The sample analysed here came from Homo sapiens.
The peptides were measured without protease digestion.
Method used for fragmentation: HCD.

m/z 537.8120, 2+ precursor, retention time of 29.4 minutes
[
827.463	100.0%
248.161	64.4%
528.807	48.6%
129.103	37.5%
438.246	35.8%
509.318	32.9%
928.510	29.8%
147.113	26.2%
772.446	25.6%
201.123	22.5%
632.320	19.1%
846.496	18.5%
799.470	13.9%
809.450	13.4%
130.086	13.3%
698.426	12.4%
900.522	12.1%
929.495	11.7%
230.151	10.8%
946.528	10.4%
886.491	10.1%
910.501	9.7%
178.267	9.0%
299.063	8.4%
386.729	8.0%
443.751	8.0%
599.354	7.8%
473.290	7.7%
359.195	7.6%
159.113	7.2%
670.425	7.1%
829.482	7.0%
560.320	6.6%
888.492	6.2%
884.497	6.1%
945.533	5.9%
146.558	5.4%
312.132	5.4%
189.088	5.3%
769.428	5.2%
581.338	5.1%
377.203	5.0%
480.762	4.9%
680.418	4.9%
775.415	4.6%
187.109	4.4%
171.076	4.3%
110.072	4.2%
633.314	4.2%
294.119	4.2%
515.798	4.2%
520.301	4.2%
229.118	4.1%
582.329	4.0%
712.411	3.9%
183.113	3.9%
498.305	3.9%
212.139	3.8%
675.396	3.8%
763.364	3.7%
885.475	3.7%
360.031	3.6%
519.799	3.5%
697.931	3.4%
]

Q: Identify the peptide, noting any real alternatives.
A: EVLRTVETK, 99%

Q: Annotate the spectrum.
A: {"y1-H2O": 129.103, "y1-NH3": 130.086, "y1": 147.113, "a2": 201.123, "b2": 229.118, "y2-H2O": 230.151, "y2": 248.161, "y3-H2O": 359.195, "y3": 377.203, "y8++": 473.290, "b4": 498.305, "precursor-H2O++": 528.807, "b5-H2O": 581.338, "b5-NH3": 582.329, "b5": 599.354, "a6": 670.425, "b6": 698.426, "a7": 799.470, "b7-H2O": 809.450, "b7": 827.463, "y7-NH3": 829.482, "b8-H2O": 910.501, "b8": 928.510}

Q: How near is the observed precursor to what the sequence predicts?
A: Since the calculated m/z is 537.8113, the error works out to +1.3 ppm.

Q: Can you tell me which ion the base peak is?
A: mz=827.463; ion=b7; description=the first 7 residues (EVLRTVE), charge 1+

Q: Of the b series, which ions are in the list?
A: b2, b4, b5, b6, b7 and b8.